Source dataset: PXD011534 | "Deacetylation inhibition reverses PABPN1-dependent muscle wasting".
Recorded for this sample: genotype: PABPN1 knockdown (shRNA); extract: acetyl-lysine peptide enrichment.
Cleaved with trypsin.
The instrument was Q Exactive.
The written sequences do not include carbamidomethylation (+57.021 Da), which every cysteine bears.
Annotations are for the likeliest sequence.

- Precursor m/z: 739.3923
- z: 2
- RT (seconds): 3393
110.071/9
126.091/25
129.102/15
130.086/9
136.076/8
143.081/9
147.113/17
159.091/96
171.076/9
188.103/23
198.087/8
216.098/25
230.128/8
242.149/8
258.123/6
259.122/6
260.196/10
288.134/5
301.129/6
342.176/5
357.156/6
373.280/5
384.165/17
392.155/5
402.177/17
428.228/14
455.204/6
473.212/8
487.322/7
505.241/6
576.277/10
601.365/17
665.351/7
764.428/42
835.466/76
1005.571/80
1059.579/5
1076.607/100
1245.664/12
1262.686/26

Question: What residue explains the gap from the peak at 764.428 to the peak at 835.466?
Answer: Gap 71.038: alanine (A), residue mass 71.037.

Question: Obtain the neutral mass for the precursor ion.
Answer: The value is 1476.770 Da, the product of (m/z − 1.00728) and 2.

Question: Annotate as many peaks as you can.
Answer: 126.091 -> immonium K(ac)-NH3 | 129.102 -> y_1-H2O | 130.086 -> y_1-NH3 | 136.076 -> immonium Y | 147.113 -> y_1 | 159.091 -> immonium W | 188.103 -> a_2 | 198.087 -> b_2-H2O | 216.098 -> b_2 | 230.128 -> internal WA-CO | 242.149 -> internal AK[Acetyl] | 258.123 -> internal WA | 260.196 -> y_2 | 288.134 -> internal TW | 342.176 -> internal NNL | 373.280 -> y_3 | 384.165 -> b_3-H2O | 392.155 -> internal YNN | 402.177 -> b_3 | 428.228 -> internal WAK[Acetyl] | 455.204 -> b_4-H2O | 473.212 -> b_4 | 487.322 -> y_4 | 505.241 -> internal YNNL | 601.365 -> y_5 | 764.428 -> y_6 | 835.466 -> y_7 | 1005.571 -> y_8 | 1059.579 -> y_9-NH3 | 1076.607 -> y_9 | 1245.664 -> y_10-NH3 | 1262.686 -> y_10

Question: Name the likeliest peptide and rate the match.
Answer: NTWAK[Acetyl]AYNNLIK - very high, 99%

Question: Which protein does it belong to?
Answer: Carnitine O-acetyltransferase (Crat, P47934), residues 257 to 268.

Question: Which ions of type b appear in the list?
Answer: b2, b3 and b4.